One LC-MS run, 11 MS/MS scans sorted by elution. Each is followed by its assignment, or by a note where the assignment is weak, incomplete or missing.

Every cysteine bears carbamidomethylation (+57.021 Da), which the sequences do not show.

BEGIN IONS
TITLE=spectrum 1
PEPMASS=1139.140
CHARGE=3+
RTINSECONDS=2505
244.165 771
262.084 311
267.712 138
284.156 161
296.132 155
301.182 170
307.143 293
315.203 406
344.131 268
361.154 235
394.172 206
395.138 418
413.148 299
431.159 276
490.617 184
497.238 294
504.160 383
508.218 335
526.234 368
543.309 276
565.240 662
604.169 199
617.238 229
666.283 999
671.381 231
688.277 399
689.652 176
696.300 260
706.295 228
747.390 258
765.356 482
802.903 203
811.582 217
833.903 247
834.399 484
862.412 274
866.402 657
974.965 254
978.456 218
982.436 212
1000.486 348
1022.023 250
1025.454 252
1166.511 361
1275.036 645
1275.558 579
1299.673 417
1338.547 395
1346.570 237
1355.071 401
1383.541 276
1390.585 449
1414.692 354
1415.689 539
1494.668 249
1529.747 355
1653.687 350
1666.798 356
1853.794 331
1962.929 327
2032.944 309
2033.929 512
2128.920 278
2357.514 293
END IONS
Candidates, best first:
- EMTCIACPMGCHLTVEGEGDNWTVTGNSCK picked at isotope +1, 0.90
Modified residues: only the fixed ones
Matched intensity: 38%
Backbone bonds with an ion: 13 of 29
Protein: 4Fe-4S Mo/W bis-MGD-type domain-containing protein (HMP0721_2296, E6MJW1)
Annotation: 307.143: y2, 344.131: b3-18, 394.172: y3, 504.160: b4-18, 508.218: y4, 565.240: y5, 617.238: b5-18, 666.283: y6, 688.277: b6-18, 696.300: internal PMGCHL, 706.295: b6, 765.356: y7, 866.402: y8, 1166.511: y10, 1275.036: y23^2+, 1346.570: y24-17^2+, 1355.071: y24^2+, 1390.585: y25^2+, 1653.687: y15, 1853.794: y17

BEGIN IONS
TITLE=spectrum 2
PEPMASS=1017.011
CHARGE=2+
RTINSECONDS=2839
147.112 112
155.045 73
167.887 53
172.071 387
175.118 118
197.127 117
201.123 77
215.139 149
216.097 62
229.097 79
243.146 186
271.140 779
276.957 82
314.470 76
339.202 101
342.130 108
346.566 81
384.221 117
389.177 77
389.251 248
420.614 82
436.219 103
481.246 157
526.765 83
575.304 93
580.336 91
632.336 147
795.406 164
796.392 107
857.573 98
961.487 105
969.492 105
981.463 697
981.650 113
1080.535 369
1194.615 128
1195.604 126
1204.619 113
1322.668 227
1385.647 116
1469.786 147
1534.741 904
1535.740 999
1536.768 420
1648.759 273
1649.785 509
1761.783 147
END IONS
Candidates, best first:
- GNVVNPNDIIAEYGADTLR picked at isotope +2, 0.60
- GNVVN[Deamidated]PNDIIAEYGADTLR picked at isotope +1, 0.15
- GNVVNPN[Deamidated]DIIAEYGADTLR picked at isotope +1, 0.10
- other, 0.15
Protein: Leucine--tRNA ligase (leuS, E6MFM6)
Annotation, assuming the first: 155.045: b2-17, 172.071: b2, 175.118: y1, 243.146: a3, 271.140: b3, 389.251: y3, 632.336: y6, 795.406: y7, 1204.619: y11-17

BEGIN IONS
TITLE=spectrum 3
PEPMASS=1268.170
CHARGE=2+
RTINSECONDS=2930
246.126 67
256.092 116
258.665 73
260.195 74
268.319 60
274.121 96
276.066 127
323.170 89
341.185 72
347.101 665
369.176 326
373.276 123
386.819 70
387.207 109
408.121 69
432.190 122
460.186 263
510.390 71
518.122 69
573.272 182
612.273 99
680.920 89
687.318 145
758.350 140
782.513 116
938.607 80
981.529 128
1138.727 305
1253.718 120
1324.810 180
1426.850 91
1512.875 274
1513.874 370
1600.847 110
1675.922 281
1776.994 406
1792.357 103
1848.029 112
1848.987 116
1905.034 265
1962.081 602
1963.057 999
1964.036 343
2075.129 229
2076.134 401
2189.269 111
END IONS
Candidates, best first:
- ADCLLGGATYSTADTVRPALQLIK picked at isotope +1, 0.99
Modified residues: only the fixed ones
Matched intensity: 66%
Backbone bonds with an ion: 14 of 23
Protein: Phosphate acetyltransferase (pta, E6MEW4)
Annotation: 246.126: internal CL-28, 260.195: y2, 274.121: internal CL, 276.066: internal DC, 347.101: b3, 373.276: y3, 387.207: internal CLL, 432.190: a4, 460.186: b4, 573.272: b5, 612.273: b6-18, 687.318: b7, 758.350: b8, 782.513: y7, 938.607: y8, 981.529: y19^2+, 1138.727: y10, 1324.810: y12, 1512.875: y14, 1513.874: y14 13C, 1675.922: y15, 1776.994: y16, 1848.029: y17, 1905.034: y18, 1962.081: y19, 2075.129: y20, 2076.134: y20 13C

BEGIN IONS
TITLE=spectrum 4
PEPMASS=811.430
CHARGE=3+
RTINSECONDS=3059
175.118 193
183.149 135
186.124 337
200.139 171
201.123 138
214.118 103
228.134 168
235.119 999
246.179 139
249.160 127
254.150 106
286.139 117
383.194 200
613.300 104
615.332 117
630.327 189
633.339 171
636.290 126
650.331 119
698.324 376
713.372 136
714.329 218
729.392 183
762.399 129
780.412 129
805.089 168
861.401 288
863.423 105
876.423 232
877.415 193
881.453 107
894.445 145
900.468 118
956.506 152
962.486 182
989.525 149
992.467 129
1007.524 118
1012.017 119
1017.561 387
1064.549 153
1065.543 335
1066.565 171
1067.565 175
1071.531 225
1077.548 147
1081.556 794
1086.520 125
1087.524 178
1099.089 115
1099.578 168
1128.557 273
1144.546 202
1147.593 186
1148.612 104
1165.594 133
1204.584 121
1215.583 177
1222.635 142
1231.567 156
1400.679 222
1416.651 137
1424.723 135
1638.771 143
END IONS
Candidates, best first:
- HPGVEIFNLGTGKPYSVLEM[Oxidation]VK picked at isotope +1, 0.90
- HPGVEIFNLGTGKP[Oxidation]YSVLEMVK picked at isotope +1, 0.05
Modified residues: oxidation on M20
Matched intensity: 47%
Backbone bonds with an ion: 12 of 21
Protein: UDP-glucose 4-epimerase (galE, E6MFA7)
Annotation, assuming the first: 235.119: b2, 246.179: y2, 254.150: internal PGV, 286.139: internal GVE, 383.194: internal PGVE, 615.332: b6-18, 633.339: b6, 762.399: b7-18, 780.412: b7, 805.089: p-18^3+, 876.423: b8-18, 877.415: b8-17, 894.445: b8, 956.506: y17^2+, 989.525: b9-18, 1007.524: b9, 1012.017: y18-18^2+, 1017.561: y9-64, 1064.549: b10, 1065.543: b10 13C, 1081.556: y9, 1099.089: y20^2+, 1147.593: y21^2+, 1165.594: b11, 1222.635: b12, 1424.723: y13

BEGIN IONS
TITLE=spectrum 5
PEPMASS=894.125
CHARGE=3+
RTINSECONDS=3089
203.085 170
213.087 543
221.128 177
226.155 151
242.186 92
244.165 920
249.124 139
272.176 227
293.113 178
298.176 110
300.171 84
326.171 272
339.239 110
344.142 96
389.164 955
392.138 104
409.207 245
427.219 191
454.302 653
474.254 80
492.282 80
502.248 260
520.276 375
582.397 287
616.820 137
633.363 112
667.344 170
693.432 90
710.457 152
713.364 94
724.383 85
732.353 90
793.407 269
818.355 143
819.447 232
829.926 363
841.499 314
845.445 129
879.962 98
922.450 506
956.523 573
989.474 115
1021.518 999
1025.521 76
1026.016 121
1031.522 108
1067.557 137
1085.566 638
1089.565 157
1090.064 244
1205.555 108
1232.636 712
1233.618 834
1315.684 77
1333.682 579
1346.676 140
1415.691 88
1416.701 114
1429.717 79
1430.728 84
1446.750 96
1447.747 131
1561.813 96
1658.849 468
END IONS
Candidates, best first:
- AMWIKYEVPDITFEDMQKPLPK picked at isotope +1, 0.99
Modified residues: none
Matched intensity: 79%
Backbone bonds with an ion: 16 of 21
Protein: Alcohol dehydrogenase, iron-dependent (HMP0721_2053, E6MJ68)
Annotation: 203.085: b2, 213.087: internal PD, 221.128: internal TF-28, 226.155: y2-18, 242.186: internal IK, 244.165: y2, 249.124: internal TF, 272.176: internal WI-28, 293.113: internal YE, 300.171: internal WI, 326.171: internal EVP, 339.239: y3-18, 389.164: b3, 427.219: internal PDIT, 454.302: y4, 474.254: a4, 502.248: b4, 520.276: internal KYEV, 582.397: y5, 616.820: y10^2+, 667.344: y11^2+, 693.432: y6-17, 710.457: y6, 793.407: b6, 829.926: y14^2+, 841.499: y7, 922.450: b7, 956.523: y8, 1021.518: b8, 1025.521: y17^2+, 1026.016: y17^2+ 13C, 1067.557: y9-18, 1085.566: y9, 1089.565: y18^2+, 1090.064: y18^2+ 13C, 1232.636: y10, 1333.682: y11, 1346.676: b11, 1429.717: b12-18, 1430.728: b12-18 13C, 1658.849: y14

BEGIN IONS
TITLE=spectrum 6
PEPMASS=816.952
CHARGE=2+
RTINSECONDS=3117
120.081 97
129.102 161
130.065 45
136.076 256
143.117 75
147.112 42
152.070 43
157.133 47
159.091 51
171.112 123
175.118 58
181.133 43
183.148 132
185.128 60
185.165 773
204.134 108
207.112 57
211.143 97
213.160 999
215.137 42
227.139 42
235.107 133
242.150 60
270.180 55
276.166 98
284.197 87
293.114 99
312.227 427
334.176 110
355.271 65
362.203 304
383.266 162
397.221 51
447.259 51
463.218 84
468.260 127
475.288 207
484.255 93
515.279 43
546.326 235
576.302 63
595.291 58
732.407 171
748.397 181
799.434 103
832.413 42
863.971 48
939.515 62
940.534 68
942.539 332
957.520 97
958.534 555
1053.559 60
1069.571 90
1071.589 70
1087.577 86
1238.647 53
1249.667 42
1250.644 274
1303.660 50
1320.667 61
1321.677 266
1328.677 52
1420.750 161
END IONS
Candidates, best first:
- VIVAYEPIW[Oxidation]AIGTGK, 0.60
- VIVAYEP[Oxidation]IWAIGTGK, 0.15
- other, 0.25
Annotation, assuming the first: 129.102: y1-18, 136.076: imm(Y), 143.117: internal VA-28, 147.112: y1, 157.133: internal AI-28, 159.091: imm(W), 171.112: internal VA, 183.148: internal PI-28, 185.128: internal AI, 185.165: a2, 204.134: y2, 207.112: internal AY-28, 211.143: internal PI, 213.160: b2, 235.107: internal AY, 242.150: internal AIG, 284.197: internal IVA, 293.114: internal YE, 312.227: b3, 334.176: internal VAY, 355.271: a4, 362.203: y4, 383.266: b4, 447.259: internal IVAY, 463.218: internal VAYE, 475.288: y5, 484.255: internal PIW[Oxidation]A, 546.326: b5, 748.397: y7, 940.534: y9-18, 958.534: y9, 1069.571: b9-18, 1087.577: b9, 1250.644: y11, 1303.660: y12-18, 1321.677: y12, 1420.750: y13

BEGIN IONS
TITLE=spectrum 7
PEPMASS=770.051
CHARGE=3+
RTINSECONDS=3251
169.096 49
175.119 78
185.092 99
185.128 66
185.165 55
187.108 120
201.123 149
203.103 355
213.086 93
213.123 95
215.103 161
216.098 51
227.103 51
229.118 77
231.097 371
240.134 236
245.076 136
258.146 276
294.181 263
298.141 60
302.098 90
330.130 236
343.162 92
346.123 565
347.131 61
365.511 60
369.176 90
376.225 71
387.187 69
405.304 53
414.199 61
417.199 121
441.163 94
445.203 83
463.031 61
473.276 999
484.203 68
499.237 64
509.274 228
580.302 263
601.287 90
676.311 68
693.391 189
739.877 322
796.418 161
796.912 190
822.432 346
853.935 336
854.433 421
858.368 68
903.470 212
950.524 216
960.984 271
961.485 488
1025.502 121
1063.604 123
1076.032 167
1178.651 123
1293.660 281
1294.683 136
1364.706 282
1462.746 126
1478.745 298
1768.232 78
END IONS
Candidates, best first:
- GVTEDVDLNADDLKELASQFK picked at isotope +1, 0.99
Modified residues: none
Matched intensity: 75%
Backbone bonds with an ion: 17 of 20
Protein: Pyruvate, phosphate dikinase (ppdK, E6MEY3)
Annotation: 185.128: internal LA, 187.108: internal DV-28, 201.123: internal VT, 203.103: internal TE-28, 213.086: internal TE-18, 215.103: internal DV, 216.098: internal SQ, 229.118: internal DL, 231.097: internal TE, 240.134: b3-18, 245.076: internal ED, 258.146: b3, 294.181: y2, 302.098: internal ADD, 330.130: internal DVD, 343.162: internal DLN, 346.123: internal TED, 369.176: b4-18, 387.187: b4, 414.199: internal DLNA, 484.203: b5-18, 509.274: y4, 580.302: y5, 601.287: b6, 693.391: y6, 739.877: y13^2+, 796.418: y14^2+, 822.432: y7, 853.935: y15^2+, 854.433: y15^2+ 13C, 903.470: y16^2+, 950.524: y8, 960.984: y17^2+, 961.485: y17^2+ 13C, 1025.502: y18^2+, 1063.604: y9, 1076.032: y19^2+, 1178.651: y10, 1293.660: y11, 1364.706: y12, 1478.745: y13

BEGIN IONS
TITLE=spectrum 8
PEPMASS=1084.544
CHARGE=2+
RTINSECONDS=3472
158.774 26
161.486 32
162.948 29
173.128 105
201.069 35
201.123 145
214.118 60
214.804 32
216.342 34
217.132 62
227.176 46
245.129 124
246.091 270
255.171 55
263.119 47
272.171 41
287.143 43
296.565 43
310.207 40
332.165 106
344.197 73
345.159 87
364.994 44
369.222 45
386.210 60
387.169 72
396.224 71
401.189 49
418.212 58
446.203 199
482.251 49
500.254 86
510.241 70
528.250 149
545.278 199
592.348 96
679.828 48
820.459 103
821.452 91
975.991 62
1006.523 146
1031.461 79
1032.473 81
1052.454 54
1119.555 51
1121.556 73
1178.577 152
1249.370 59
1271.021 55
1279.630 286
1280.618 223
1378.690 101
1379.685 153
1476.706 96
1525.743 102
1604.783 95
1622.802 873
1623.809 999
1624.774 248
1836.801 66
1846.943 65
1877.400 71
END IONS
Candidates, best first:
- SLMNVPFVTGDADLDAQFVK picked at isotope +1, 0.99
Modified residues: none
Matched intensity: 67%
Backbone bonds with an ion: 12 of 19
Protein: Phosphoserine aminotransferase (serC, E6MGE5)
Annotation: 173.128: a2, 201.123: b2, 214.118: internal NV, 217.132: internal PF-28, 245.129: internal PF, 246.091: internal MN, 332.165: b3, 344.197: internal VPF, 345.159: internal MNV, 418.212: a4, 446.203: b4, 528.250: b5-17, 545.278: b5, 592.348: y5, 820.459: y7, 1006.523: y9, 1121.556: y10, 1178.577: y11, 1279.630: y12, 1378.690: y13, 1379.685: y13 13C, 1525.743: y14, 1604.783: y15-18, 1622.802: y15, 1623.809: y15 13C

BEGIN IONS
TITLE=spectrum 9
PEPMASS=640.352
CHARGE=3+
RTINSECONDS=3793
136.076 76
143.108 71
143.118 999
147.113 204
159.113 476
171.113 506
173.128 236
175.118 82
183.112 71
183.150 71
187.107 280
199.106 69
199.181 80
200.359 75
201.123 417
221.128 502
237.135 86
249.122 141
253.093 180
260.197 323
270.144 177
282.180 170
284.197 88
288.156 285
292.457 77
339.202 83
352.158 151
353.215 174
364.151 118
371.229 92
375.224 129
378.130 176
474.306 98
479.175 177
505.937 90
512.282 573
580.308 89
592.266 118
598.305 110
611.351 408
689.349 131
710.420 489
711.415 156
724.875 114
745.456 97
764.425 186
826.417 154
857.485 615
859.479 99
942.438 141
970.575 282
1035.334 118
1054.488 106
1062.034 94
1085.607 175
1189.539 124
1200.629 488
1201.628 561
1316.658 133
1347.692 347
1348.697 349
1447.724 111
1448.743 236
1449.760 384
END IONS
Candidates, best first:
- GIISVTFDDLFVVHDIK picked at isotope +1, 0.99
Modified residues: none
Matched intensity: 75%
Backbone bonds with an ion: 15 of 16
Protein: Putative septation protein SpoVG (spoVG, E6MGN1)
Annotation: 143.118: a2, 147.113: y1, 159.113: internal SV-28, 171.113: b2, 173.128: internal IS-28, 183.112: internal IS-18, 187.107: internal SV, 201.123: internal IS, 221.128: internal TF-28, 237.135: internal VH, 249.122: internal TF, 253.093: internal HD, 260.197: y2, 270.144: internal SVT-18, 284.197: b3, 288.156: internal SVT, 353.215: b4-18, 364.151: internal TFD, 371.229: b4, 375.224: y3, 378.130: internal FDD, 479.175: internal TFDD, 512.282: y4, 611.351: y5, 710.420: y6, 724.875: y12^2+, 857.485: y7, 970.575: y8, 1085.607: y9, 1200.629: y10, 1201.628: y10 13C, 1347.692: y11, 1348.697: y11 13C, 1448.743: y12

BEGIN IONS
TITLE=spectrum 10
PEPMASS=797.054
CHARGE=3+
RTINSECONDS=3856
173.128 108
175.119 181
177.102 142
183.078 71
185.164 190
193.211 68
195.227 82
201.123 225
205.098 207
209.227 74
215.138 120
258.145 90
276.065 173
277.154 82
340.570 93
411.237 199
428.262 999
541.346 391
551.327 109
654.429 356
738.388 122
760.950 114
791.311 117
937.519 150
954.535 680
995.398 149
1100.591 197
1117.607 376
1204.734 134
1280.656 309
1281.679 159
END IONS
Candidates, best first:
- GFICDMDGVIYYGNELLPGVR picked at isotope +1, 0.90
Modified residues: only the fixed ones
Matched intensity: 68%
Backbone bonds with an ion: 9 of 20
Protein: Putative HAD hydrolase, TIGR01457 family (HMP0721_2249, E6MJR4)
Annotation: 175.119: y1, 177.102: a2, 205.098: b2, 276.065: internal CD, 277.154: internal IY, 411.237: y4-17, 428.262: y4, 541.346: y5, 654.429: y6, 937.519: y9-17, 954.535: y9, 995.398: b9, 1117.607: y10, 1280.656: y11

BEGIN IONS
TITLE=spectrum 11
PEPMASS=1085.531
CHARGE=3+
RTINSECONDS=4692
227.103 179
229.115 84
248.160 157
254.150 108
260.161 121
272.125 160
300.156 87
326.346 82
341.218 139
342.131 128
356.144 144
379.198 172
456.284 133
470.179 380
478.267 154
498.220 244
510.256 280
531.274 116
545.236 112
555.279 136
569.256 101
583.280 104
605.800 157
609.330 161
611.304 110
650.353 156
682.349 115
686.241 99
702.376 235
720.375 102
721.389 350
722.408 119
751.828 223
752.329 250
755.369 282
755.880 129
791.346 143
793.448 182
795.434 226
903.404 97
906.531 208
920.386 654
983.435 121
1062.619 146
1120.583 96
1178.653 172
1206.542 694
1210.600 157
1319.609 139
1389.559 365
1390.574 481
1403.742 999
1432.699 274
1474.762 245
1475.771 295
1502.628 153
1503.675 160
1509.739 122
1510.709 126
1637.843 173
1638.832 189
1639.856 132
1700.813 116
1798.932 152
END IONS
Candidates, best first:
- IMGDGAM[Oxidation]VEPEENILYAPEDGVIALVFDTK picked at isotope +2, 0.95
Modified residues: oxidation on M7
Matched intensity: 46%
Backbone bonds with an ion: 14 of 29
Protein: PTS system, glucose-like IIB component (HMP0721_1364, E6MH79)
Annotation: 248.160: y2, 272.125: internal DGV, 341.218: internal NIL, 342.131: internal PED, 356.144: internal EPE, 498.220: internal PEDGV, 510.256: y4, 545.236: b6, 609.330: y5, 611.304: internal PEDGVI, 702.376: y13^2+, 722.408: y6, 791.346: b8, 793.448: y7, 906.531: y8, 920.386: b9, 1062.619: y10, 1389.559: b13, 1390.574: b13 13C, 1403.742: y13, 1474.762: y14, 1475.771: y14 13C, 1637.843: y15

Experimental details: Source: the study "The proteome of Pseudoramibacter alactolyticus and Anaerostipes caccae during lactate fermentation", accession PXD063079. The study's record names Anaerostipes caccae and Pseudoramibacter alactolyticus. The sample: material: cells; time: mid-exponential phase. Proteins were proteolysed with trypsin. Acquisition: HCD on Q Exactive.